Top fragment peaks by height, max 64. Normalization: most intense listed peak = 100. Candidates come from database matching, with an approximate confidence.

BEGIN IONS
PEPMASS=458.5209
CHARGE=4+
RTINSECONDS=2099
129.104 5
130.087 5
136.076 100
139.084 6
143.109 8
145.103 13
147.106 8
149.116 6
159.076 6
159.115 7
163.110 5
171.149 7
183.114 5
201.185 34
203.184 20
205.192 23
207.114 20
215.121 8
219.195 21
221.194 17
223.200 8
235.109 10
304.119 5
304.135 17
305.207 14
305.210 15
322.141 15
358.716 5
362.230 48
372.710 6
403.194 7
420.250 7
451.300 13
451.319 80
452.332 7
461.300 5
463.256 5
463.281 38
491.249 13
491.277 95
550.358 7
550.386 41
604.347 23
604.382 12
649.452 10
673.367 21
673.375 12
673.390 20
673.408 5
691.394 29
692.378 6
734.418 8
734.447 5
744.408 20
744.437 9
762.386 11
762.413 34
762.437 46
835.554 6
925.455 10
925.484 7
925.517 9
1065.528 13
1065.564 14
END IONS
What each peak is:
136.076,immonium Y
159.076,SA internal
207.114,AY-CO internal
235.109,AY internal
305.210,tag ion
322.141,SAY internal
362.230,b_1
451.319,y_1
463.281,a_2
491.277,b_2
550.386,y_2
649.452,y_3
673.375,b_4-H2O
691.394,b_4
744.408,b_5-H2O
762.437,b_5
835.554,y_5
925.484,b_6
1065.564,b_8-H2O
Putative IDs:
1) [+304.2054]-GELSAYASVVVK[+304.2054], probability 0.99
Mods: an iTRAQ 8-plex tag on the N-terminus and an iTRAQ 8-plex tag on K12
Calculated mass: 1830.0712 Da
Error: -9.1 ppm
Share of listed intensity explained: 55%
From protein: Myomesin 1 (MYOM1, A0ABI7WGJ8)
Protein positions: 368-379
Species: Felis catus
Order not fixed by the main ion series: L3-S4, S8-V9

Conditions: The specimen is from Felis catus. Conditions of this sample: time: 7 days post-infection. Digestion enzyme: trypsin. The mass spectrometer used for acquisition was TripleTOF 5600.